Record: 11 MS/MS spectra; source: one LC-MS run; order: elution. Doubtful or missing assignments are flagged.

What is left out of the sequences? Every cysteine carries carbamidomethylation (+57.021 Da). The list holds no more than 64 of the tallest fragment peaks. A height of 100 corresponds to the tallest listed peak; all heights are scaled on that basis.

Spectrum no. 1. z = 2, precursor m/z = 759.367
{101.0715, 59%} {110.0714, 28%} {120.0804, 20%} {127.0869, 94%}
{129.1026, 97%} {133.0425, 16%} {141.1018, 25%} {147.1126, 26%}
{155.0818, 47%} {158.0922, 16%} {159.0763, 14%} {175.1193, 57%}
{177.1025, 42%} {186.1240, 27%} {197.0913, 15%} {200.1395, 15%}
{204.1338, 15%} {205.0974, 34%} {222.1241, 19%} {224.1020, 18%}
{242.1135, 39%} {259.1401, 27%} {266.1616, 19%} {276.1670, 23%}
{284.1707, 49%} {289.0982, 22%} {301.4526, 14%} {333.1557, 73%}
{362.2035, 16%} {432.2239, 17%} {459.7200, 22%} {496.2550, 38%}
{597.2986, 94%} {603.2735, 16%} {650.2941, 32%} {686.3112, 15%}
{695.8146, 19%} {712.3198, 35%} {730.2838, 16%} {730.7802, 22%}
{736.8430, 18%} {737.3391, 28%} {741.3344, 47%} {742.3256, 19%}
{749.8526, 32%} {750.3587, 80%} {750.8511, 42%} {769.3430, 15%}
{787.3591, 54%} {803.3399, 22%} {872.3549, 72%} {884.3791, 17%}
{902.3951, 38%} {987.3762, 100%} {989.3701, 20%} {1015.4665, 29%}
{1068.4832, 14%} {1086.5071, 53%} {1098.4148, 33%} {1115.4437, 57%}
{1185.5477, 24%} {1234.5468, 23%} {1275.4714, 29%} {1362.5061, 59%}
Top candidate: GFQVALDHHNDHK (99%)
Fragment ions:
* 101.0715 = Imm-Q
* 110.0714 = Imm-H
* 120.0804 = Imm-F
* 129.1026 = y1-H2O+
* 147.1126 = y1+
* 177.1025 = a2+
* 205.0974 = b2+
* 266.1616 = y2-H2O+
* 284.1707 = y2+
* 333.1557 = b3+
* 432.2239 = b4+
* 650.2941 = y5+
* 686.3112 = b12++
* 750.3587 = parent-H2O++
* 750.8511 = parent-NH3++
* 769.3430 = y6-H2O+
* 787.3591 = y6+
* 884.3791 = y7-H2O+
* 902.3951 = y7+
* 1015.4665 = y8+
* 1068.4832 = y9-H2O+
* 1086.5071 = y9+
* 1234.5468 = b11+

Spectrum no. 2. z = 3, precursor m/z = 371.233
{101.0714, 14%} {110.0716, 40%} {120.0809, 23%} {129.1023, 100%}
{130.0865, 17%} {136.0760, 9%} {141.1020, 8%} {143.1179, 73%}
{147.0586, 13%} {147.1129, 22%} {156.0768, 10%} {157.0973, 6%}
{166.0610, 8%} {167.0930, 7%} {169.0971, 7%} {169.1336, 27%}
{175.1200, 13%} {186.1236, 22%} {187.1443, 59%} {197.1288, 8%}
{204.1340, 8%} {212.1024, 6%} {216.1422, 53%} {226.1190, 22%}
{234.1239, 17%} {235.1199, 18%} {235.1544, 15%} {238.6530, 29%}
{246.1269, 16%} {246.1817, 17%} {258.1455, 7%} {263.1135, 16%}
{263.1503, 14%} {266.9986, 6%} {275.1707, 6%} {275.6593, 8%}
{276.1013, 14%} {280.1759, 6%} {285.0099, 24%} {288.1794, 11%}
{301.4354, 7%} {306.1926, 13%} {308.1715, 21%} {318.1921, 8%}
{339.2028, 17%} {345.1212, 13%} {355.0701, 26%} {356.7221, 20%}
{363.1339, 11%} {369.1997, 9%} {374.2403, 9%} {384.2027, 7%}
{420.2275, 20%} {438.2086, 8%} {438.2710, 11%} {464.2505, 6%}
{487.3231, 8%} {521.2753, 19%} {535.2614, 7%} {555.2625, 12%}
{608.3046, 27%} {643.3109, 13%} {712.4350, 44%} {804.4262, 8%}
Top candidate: KPIASQIQVK (70%)
Fragment ions:
* 101.0714 = Imm-Q
* 129.1023 = y1-H2O+
* 130.0865 = y1-NH3+
* 147.1129 = y1+
* 197.1288 = b4-NH3++
* 246.1817 = y2+
* 374.2403 = y3+
* 487.3231 = y4+

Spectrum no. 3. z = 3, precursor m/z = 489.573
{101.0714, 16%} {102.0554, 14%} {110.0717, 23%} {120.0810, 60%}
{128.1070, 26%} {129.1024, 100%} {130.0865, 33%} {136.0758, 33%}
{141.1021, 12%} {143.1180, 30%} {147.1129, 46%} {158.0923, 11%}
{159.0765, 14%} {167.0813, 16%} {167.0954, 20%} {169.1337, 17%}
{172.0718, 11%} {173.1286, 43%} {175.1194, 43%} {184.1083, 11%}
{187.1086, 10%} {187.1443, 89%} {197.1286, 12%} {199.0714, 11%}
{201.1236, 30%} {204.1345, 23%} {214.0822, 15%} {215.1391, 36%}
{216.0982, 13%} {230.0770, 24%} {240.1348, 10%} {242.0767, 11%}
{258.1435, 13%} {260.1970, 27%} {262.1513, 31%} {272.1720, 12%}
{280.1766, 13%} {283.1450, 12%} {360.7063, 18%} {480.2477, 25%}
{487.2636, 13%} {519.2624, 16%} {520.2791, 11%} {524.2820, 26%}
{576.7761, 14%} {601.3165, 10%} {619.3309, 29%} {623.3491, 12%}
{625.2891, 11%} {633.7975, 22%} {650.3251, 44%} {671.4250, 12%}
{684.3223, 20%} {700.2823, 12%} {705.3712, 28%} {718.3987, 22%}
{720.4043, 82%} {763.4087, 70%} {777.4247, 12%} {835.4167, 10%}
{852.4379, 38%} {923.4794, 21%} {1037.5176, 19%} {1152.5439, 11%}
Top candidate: VTNDNAFCRLEK (99%)
Fragment ions:
* 102.0554 = Imm-E
* 120.0810 = Imm-F
* 129.1024 = y1-H2O+
* 130.0865 = y1-NH3+
* 147.1129 = y1+
* 173.1286 = a2+
* 201.1236 = b2+
* 258.1435 = y2-H2O+
* 519.2624 = y8++
* 576.7761 = y9++
* 625.2891 = y10-NH3++
* 633.7975 = y10++
* 684.3223 = y11++
* 705.3712 = y5+
* 835.4167 = y6-NH3+
* 852.4379 = y6+
* 923.4794 = y7+
* 1037.5176 = y8+
* 1152.5439 = y9+

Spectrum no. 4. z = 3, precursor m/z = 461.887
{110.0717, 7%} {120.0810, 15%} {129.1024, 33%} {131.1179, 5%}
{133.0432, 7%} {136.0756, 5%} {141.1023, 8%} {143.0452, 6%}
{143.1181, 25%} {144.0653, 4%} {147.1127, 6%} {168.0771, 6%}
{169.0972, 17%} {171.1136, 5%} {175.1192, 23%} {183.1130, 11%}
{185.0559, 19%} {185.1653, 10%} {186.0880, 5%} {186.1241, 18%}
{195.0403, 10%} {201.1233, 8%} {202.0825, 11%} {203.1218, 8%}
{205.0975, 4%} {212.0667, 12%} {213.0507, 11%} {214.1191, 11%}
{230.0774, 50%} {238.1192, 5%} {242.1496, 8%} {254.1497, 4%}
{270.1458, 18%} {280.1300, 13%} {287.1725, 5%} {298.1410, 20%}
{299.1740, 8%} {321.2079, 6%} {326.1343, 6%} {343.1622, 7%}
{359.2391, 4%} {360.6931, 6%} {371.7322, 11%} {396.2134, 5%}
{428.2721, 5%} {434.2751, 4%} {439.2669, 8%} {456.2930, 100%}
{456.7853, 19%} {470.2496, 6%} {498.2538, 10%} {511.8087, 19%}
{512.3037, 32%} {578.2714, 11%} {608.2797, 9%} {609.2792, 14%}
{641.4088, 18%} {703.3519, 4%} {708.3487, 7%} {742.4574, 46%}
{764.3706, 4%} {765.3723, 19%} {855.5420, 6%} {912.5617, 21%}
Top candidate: EVCGFAPYERR (85%)
Fragment ions:
* 120.0810 = Imm-F
* 133.0432 = Imm-C(cam)
* 136.0756 = Imm-Y
* 175.1192 = y1+
* 201.1233 = a2+
* 360.6931 = y5++
* 396.2134 = y6++
* 498.2538 = y8++
* 578.2714 = y9++
* 703.3519 = y5-NH3+

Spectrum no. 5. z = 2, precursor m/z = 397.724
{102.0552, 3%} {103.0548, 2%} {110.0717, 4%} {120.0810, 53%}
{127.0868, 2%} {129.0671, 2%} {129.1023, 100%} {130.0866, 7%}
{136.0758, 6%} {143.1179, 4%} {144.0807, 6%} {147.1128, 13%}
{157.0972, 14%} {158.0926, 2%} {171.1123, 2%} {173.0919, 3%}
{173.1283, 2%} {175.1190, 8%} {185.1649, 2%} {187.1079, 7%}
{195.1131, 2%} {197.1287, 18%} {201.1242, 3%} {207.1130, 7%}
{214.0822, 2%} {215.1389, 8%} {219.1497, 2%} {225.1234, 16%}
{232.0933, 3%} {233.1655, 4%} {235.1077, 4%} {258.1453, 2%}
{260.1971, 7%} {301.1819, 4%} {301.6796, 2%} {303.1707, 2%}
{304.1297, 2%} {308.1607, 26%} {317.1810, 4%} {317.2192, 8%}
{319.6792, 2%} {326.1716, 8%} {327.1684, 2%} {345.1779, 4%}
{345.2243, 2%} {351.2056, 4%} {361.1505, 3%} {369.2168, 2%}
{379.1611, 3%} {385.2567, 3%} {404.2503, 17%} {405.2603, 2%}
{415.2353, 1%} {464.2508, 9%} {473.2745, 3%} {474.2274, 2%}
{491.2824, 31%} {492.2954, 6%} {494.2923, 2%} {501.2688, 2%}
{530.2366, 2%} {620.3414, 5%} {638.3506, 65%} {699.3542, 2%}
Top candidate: GVFSSGLK (98%)
Fragment ions:
* 120.0810 = Imm-F
* 129.1023 = a2+
* 130.0866 = y1-NH3+
* 143.1179 = int. GL-CO
* 147.1128 = y1+
* 157.0972 = b2+
* 171.1123 = int. GL
* 207.1130 = int. FS-CO
* 214.0822 = int. SSG-H2O
* 232.0933 = int. SSG
* 235.1077 = int. FS
* 258.1453 = int. SGL
* 260.1971 = y2+
* 317.2192 = y3+
* 319.6792 = y6++
* 345.1779 = int. SSGL
* 369.2168 = y7++
* 379.1611 = int. FSSG
* 404.2503 = y4+
* 473.2745 = y5-H2O+
* 491.2824 = y5+
* 620.3414 = y6-H2O+
* 638.3506 = y6+

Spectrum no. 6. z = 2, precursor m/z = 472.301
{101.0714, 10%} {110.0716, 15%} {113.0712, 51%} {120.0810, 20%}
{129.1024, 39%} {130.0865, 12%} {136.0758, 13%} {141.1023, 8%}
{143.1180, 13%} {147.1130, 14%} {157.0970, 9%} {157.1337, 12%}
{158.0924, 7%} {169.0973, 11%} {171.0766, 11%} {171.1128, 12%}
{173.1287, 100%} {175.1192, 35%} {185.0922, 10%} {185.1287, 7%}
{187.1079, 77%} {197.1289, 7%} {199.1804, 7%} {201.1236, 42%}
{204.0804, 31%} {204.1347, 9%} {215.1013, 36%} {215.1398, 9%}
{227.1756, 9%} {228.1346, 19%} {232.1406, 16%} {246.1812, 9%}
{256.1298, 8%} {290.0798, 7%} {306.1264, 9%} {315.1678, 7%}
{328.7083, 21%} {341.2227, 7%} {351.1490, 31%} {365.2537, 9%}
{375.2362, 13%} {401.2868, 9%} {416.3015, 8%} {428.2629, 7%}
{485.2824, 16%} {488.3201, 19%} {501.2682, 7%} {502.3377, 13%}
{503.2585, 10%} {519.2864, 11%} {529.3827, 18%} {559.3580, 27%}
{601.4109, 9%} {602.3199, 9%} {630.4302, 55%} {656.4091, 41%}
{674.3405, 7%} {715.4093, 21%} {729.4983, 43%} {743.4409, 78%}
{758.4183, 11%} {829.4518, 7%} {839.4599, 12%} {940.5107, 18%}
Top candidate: DVVTLIRK (85%)
Fragment ions:
* 129.1024 = y1-H2O+
* 130.0865 = y1-NH3+
* 147.1130 = y1+
* 187.1079 = a2+
* 215.1013 = b2+
* 365.2537 = y6++
* 416.3015 = y3+
* 529.3827 = y4+
* 630.4302 = y5+
* 729.4983 = y6+

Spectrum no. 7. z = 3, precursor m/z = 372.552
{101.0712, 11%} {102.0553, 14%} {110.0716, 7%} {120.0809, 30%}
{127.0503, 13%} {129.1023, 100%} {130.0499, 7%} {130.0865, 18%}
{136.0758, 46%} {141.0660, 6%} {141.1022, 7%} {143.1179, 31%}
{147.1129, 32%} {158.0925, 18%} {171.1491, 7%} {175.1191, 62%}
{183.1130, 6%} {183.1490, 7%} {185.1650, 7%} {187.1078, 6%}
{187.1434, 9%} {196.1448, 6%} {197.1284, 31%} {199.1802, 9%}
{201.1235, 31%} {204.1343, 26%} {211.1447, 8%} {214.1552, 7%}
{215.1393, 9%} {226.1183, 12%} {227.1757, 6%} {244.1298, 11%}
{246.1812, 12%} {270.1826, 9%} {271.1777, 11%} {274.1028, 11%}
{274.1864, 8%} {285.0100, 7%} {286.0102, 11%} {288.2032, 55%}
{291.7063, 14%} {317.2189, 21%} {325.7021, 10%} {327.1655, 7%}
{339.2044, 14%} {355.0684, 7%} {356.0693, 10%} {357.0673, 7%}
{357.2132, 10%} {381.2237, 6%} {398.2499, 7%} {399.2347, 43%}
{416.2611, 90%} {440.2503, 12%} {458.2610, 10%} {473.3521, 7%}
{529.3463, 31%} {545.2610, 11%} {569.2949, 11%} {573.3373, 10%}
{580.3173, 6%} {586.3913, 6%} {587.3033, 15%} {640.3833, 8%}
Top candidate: DKLTELQLR (98%)
Fragment ions:
* 101.0712 = Imm-Q
* 102.0553 = Imm-E
* 158.0925 = y1-NH3+
* 175.1191 = y1+
* 226.1183 = b2-H2O+
* 244.1298 = b2+
* 271.1777 = y2-NH3+
* 288.2032 = y2+
* 339.2044 = b3-H2O+
* 357.2132 = b3+
* 398.2499 = y3-H2O+
* 399.2347 = y3-NH3+
* 416.2611 = y3+
* 440.2503 = b4-H2O+
* 458.2610 = b4+
* 529.3463 = y4+
* 569.2949 = b5-H2O+
* 587.3033 = b5+
* 640.3833 = y5-H2O+

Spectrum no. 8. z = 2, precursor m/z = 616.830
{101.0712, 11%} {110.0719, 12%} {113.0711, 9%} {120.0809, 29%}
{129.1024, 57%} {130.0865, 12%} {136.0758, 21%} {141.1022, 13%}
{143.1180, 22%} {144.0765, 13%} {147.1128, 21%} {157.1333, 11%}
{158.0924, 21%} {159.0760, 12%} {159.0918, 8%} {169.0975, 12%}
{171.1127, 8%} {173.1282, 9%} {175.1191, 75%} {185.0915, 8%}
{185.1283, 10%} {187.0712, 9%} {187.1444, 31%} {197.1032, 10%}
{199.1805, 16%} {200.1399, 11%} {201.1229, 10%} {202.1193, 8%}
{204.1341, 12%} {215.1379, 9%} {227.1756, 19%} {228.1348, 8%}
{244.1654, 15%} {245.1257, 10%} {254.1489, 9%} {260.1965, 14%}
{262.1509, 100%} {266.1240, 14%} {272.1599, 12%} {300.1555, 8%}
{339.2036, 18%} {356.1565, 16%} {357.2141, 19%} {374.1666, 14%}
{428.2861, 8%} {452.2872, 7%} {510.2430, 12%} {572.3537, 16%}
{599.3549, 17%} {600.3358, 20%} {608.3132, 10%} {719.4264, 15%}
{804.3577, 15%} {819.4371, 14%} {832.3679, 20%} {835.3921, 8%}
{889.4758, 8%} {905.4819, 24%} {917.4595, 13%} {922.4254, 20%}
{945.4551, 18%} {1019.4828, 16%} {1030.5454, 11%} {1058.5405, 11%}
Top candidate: unassigned

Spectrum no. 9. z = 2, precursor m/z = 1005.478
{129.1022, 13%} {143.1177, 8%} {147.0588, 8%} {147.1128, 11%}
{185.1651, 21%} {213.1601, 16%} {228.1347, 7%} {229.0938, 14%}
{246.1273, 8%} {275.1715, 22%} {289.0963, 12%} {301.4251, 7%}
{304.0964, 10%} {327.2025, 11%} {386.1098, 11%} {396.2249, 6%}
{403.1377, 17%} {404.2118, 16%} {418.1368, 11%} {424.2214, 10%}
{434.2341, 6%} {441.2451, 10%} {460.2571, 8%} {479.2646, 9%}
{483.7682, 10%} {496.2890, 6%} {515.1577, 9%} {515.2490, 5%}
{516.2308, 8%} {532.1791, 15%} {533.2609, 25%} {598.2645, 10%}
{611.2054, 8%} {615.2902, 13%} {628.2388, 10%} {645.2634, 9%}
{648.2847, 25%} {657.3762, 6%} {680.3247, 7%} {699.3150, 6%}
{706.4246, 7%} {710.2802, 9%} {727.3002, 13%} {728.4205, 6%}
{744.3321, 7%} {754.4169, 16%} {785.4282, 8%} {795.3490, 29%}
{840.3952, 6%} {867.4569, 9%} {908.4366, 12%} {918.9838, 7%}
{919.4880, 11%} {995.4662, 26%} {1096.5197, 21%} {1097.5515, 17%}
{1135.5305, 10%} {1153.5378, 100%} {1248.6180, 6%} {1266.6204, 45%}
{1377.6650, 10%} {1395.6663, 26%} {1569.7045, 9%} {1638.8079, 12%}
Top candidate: unknown

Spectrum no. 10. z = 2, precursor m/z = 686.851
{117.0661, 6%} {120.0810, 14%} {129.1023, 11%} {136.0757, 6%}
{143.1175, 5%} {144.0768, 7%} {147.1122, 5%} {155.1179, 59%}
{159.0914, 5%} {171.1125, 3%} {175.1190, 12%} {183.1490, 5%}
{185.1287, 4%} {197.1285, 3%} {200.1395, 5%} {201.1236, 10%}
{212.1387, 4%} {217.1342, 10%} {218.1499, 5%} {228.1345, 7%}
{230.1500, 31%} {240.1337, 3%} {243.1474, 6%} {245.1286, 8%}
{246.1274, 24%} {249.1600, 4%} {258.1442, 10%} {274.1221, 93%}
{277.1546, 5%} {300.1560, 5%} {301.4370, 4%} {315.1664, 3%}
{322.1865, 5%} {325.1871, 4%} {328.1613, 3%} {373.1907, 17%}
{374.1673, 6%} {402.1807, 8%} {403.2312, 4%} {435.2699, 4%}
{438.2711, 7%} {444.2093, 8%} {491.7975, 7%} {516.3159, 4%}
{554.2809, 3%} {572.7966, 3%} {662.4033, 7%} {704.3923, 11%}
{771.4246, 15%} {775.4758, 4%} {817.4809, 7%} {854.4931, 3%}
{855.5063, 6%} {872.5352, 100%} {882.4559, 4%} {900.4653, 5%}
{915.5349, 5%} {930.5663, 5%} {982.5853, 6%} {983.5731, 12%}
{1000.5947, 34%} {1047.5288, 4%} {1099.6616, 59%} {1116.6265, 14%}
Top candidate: DLPFEPLEVDAK (90%)
Fragment ions:
* 120.0810 = Imm-F
* 129.1023 = y1-H2O+
* 147.1122 = y1+
* 200.1395 = y2-H2O+
* 201.1236 = a2+
* 218.1499 = y2+
* 315.1664 = y3-H2O+
* 572.7966 = y10++
* 771.4246 = y7+
* 882.4559 = y8-H2O+
* 900.4653 = y8+
* 1047.5288 = y9+

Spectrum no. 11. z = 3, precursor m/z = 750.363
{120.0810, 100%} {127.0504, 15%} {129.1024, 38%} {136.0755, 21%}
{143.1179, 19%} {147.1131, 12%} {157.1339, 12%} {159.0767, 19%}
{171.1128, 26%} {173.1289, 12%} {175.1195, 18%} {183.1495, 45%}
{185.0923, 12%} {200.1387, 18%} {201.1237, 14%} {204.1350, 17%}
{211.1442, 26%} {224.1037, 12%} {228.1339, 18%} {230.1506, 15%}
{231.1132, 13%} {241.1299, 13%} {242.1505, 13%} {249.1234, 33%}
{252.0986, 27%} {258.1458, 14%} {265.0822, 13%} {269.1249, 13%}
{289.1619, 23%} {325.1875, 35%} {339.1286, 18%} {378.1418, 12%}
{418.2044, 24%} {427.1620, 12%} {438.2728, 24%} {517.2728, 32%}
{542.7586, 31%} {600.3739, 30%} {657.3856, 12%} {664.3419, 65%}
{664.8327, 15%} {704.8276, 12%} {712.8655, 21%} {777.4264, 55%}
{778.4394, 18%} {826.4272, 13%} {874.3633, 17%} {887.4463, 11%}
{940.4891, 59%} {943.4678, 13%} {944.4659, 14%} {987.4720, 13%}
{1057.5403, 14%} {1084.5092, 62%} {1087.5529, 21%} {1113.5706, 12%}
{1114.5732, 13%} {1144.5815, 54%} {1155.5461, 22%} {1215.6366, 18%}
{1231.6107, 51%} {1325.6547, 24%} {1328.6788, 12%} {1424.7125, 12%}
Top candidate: unknown

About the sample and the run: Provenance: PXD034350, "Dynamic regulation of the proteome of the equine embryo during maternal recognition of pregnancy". The sample was taken from Equus caballus. The study examines how the proteome and transcriptome of the equine embryo change during maternal recognition of pregnancy. Embryos were collected by uterine flushing from mares on days 10 to 13 after ovulation, and proteins were compared mainly between small (≤5 mm) and large (≥7 mm) embryos. Embryo samples concentrated on 10K Amicon filters, short SDS-PAGE, in-gel reduction, alkylation, LysC and trypsin digestion; nano-LC on a 50 cm C18 EasySpray column coupled to a Q Exactive HF-X, data-dependent acquisition, MaxQuant analysis. Conditions of this sample: material: embryo (conceptus). Protease: trypsin. Fragmentation was carried out by HCD.